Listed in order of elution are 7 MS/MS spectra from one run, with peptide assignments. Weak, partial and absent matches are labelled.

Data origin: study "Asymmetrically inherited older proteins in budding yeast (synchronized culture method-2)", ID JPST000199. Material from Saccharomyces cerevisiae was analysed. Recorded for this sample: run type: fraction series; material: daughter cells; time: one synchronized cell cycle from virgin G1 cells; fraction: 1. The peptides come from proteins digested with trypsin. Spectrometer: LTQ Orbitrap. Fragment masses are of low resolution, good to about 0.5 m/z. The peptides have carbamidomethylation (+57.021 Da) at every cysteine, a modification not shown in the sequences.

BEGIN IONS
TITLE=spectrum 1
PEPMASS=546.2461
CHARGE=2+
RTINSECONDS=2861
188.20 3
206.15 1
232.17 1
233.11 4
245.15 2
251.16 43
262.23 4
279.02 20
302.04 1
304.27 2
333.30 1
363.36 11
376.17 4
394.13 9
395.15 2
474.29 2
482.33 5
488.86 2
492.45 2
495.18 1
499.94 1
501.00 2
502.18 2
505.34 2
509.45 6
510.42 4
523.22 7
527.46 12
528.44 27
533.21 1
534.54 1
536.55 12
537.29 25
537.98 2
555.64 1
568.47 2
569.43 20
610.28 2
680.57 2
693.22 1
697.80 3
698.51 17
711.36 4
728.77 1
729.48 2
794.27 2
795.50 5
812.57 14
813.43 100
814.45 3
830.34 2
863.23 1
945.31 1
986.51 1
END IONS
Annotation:
m/z 482.33: y4
m/z 569.43: y5
m/z 698.51: y6
m/z 813.43: y7
m/z 488.86: y8 2+
m/z 279.02: b2
m/z 394.13: b3
m/z 523.22: b4
m/z 610.28: b5
m/z 795.50: y7-H2O
m/z 376.17: b3-H2O
m/z 251.16: a2
m/z 537.29: p-H2O 2+
m/z 395.15: b3 isotope
m/z 814.45: y7 isotope
Possible identities:
1. DYDESLTDK(+6) (98%)
Precursor error: +1.3 ppm | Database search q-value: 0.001 | Measured neutral mass: 1090.478 Da

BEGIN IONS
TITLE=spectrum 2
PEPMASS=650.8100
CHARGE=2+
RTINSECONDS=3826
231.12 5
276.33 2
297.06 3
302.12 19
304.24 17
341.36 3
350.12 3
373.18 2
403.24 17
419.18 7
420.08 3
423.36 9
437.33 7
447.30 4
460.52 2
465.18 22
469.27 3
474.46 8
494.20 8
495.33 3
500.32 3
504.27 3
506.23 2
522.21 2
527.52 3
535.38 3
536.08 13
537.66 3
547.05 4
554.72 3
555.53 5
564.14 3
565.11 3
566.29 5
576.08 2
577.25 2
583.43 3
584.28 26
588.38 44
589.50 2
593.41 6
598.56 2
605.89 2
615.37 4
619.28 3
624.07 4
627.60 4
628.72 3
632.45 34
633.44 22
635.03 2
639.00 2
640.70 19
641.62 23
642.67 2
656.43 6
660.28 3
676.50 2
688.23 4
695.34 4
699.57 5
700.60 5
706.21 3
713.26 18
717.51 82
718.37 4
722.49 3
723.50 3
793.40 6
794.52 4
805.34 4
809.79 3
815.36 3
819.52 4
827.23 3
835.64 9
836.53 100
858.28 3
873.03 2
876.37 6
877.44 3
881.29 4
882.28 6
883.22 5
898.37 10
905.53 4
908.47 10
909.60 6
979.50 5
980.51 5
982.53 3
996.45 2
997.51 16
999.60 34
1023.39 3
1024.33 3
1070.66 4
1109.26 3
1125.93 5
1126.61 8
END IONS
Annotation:
m/z 836.53: y7
m/z 999.60: y8
m/z 1070.66: y9
m/z 536.08: y9 2+
m/z 231.12: b2
m/z 302.12: b3
m/z 465.18: b4
m/z 819.52: y7-NH3
m/z 982.53: y8-NH3
m/z 584.28: y10-H2O 2+
m/z 641.62: p-H2O 2+
Possible identities:
1. DDAYLENAVER(+6) (90%)
Precursor error: +1.2 ppm | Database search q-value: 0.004 | Measured neutral mass: 1299.605 Da

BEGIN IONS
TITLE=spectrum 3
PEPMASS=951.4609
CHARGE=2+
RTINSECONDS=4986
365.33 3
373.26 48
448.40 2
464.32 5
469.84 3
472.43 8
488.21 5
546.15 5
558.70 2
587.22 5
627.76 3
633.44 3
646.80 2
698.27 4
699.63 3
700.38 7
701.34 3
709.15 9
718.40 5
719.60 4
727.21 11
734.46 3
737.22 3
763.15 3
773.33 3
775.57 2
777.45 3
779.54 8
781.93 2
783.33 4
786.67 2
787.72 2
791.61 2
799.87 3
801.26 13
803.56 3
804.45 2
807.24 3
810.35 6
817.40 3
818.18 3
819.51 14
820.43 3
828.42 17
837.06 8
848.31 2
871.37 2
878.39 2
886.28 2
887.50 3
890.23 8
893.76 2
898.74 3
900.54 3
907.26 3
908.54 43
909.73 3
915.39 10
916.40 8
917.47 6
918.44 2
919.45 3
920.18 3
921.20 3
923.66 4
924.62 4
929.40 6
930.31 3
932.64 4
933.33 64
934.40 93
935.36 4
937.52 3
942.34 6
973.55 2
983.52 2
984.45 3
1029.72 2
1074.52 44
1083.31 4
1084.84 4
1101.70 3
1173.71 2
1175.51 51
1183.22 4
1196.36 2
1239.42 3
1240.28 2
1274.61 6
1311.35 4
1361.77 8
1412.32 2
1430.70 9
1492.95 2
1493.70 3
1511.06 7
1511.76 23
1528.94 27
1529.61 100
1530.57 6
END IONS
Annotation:
m/z 1074.52: y10
m/z 1175.51: y11
m/z 1274.61: y12
m/z 727.21: b6
m/z 828.42: b7
m/z 709.15: b6-H2O
m/z 810.35: b7-H2O
m/z 907.26: b8-H2O
Possible identities:
1. DFDYSVTPEEGALVPEK(+6) (99%)
Precursor error: +1.8 ppm | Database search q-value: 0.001 | Measured neutral mass: 1900.907 Da

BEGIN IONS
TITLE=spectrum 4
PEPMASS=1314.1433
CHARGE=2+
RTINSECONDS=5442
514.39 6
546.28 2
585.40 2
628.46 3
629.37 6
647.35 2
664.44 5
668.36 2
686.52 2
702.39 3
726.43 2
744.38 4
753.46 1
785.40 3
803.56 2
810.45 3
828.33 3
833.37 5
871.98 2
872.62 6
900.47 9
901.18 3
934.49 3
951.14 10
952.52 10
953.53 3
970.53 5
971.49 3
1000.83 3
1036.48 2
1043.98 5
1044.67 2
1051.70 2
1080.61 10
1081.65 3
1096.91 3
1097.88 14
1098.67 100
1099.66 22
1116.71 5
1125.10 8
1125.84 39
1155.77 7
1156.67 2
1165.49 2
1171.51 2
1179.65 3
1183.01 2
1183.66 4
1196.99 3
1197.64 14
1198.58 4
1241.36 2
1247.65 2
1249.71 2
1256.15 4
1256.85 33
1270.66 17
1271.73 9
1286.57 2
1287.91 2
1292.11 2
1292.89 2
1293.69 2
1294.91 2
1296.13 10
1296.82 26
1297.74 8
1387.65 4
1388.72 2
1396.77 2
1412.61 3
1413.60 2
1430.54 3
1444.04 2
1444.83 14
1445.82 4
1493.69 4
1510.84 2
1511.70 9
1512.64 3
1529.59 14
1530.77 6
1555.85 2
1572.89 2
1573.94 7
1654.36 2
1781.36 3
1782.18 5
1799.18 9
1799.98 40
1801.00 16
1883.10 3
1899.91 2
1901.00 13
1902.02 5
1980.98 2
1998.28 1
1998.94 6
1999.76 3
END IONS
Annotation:
m/z 514.39: y4
m/z 629.37: y5
m/z 744.38: y6
m/z 1444.83: y13
m/z 1573.94: y14
m/z 1799.98: y16
m/z 900.47: y16 2+
m/z 1901.00: y17
m/z 951.14: y17 2+
m/z 1125.84: y20 2+
m/z 1256.85: y22 2+
m/z 828.33: b7
m/z 1998.94: b18
m/z 726.43: y6-H2O
m/z 1883.10: y17-H2O
m/z 810.45: b7-H2O
m/z 1165.49: b10-H2O
m/z 1980.98: b18-H2O
m/z 1445.82: y13 isotope
m/z 1801.00: y16 isotope
m/z 1902.02: y17 isotope
m/z 1999.76: b18 isotope
Possible identities:
1. DFDYSVTPEEGALVPEK(+6)DDTFLK(+6) (99%)
Precursor error: -0.3 ppm | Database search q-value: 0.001 | Measured neutral mass: 2626.272 Da

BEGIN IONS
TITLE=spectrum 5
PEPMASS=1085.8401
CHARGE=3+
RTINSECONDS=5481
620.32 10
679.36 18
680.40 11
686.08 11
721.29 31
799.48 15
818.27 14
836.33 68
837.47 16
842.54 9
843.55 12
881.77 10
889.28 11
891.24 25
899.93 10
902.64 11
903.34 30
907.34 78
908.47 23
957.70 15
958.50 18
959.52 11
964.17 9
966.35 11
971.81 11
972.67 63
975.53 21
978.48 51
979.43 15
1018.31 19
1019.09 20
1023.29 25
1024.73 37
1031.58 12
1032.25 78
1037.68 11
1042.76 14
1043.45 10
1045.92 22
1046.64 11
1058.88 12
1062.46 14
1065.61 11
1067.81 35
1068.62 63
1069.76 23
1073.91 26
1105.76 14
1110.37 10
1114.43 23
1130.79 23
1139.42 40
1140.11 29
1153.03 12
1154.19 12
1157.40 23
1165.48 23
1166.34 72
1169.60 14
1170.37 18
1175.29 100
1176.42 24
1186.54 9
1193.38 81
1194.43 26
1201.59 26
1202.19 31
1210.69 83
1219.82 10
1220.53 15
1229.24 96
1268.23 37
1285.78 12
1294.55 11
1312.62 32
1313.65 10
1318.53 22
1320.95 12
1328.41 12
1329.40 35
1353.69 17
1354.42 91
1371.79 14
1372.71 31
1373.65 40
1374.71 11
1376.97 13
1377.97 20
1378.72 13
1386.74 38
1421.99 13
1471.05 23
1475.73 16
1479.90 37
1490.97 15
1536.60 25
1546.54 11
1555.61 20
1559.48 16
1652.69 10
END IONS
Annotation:
m/z 842.54: y7
m/z 1312.62: y12
m/z 1475.73: y13
m/z 1045.92: y18 2+
m/z 1114.43: y19 2+
m/z 1229.24: y21 2+
m/z 1285.78: y22 2+
m/z 1329.40: y23 2+
m/z 1386.74: y24 2+
m/z 1479.90: y26 2+
m/z 1024.73: y27 3+
m/z 799.48: b8
m/z 1165.48: b11
m/z 1652.69: b15
m/z 891.24: b16 2+
m/z 972.67: b17 2+
m/z 1294.55: y12-H2O
m/z 1313.65: y12 isotope
Possible identities:
1. AIIDADSITQHPDFQQYLNTAADTDDNEK(+6) (99%)
Precursor error: +1.2 ppm | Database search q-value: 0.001 | Measured neutral mass: 3254.498 Da

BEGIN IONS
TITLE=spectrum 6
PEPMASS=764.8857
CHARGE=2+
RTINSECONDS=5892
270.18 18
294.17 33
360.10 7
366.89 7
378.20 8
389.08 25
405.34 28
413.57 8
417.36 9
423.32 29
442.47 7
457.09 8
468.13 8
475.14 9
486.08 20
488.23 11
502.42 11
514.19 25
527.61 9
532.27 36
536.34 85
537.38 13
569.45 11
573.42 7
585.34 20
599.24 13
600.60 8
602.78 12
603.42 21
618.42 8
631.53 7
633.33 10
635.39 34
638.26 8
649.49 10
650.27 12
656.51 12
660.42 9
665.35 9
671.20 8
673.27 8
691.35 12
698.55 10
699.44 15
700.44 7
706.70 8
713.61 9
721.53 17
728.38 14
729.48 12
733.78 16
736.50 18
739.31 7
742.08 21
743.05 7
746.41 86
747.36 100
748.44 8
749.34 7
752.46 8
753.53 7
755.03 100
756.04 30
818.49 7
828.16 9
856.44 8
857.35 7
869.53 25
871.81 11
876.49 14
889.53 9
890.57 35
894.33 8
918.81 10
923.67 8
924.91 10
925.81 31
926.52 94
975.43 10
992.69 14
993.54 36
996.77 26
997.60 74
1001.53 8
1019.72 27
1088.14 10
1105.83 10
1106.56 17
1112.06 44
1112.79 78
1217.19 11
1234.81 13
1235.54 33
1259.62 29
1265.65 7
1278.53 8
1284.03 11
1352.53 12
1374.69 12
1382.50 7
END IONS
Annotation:
m/z 869.53: y7
m/z 926.52: y8
m/z 997.60: y9
m/z 1112.79: y10
m/z 1259.62: y11
m/z 1374.69: y12
m/z 270.18: b3
m/z 532.27: b5
m/z 660.42: b7
m/z 514.19: b5-H2O
m/z 585.34: b6-H2O
m/z 736.50: y6-H2O or y13 2+
Possible identities:
1. GPDFDAGDLVIEFK(+6) (98%)
Precursor error: +1.0 ppm | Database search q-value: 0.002 | Measured neutral mass: 1527.757 Da

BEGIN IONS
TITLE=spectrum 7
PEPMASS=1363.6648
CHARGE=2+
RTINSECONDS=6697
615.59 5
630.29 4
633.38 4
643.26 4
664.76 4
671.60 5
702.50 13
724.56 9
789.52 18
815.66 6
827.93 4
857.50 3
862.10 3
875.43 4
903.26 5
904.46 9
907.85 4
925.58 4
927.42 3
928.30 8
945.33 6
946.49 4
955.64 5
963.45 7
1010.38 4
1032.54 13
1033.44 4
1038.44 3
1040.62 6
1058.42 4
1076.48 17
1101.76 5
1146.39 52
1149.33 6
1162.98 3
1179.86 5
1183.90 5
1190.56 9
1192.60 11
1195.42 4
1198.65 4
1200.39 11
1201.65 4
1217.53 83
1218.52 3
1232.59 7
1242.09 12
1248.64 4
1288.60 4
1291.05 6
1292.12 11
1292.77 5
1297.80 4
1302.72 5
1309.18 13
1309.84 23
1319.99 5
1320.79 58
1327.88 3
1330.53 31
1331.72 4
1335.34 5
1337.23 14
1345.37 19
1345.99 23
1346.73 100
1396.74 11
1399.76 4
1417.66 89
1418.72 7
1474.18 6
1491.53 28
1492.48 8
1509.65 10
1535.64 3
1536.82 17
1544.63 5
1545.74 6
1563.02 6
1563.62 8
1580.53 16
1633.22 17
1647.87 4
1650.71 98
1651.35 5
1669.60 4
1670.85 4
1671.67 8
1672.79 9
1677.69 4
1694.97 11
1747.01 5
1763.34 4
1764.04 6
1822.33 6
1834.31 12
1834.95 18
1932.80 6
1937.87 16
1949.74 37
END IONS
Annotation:
m/z 1038.44: y10
m/z 1536.82: y15
m/z 1650.71: y16
m/z 1834.95: y18
m/z 1949.74: y19
m/z 1192.60: y23 2+
m/z 1242.09: y24 2+
m/z 963.45: b9
m/z 1076.48: b10
m/z 1190.56: b11
m/z 1932.80: y19-NH3
m/z 875.43: b8-NH3
m/z 945.33: b9-H2O
m/z 1058.42: b10-H2O
m/z 1670.85: b16-H2O
m/z 1671.67: b16-NH3
m/z 1672.79: b16-NH3 isotope
Possible identities:
1. NEVSSFIDAINLSIANQDSSANDAPK(+6) (65%)
Measured neutral mass: 2725.315 Da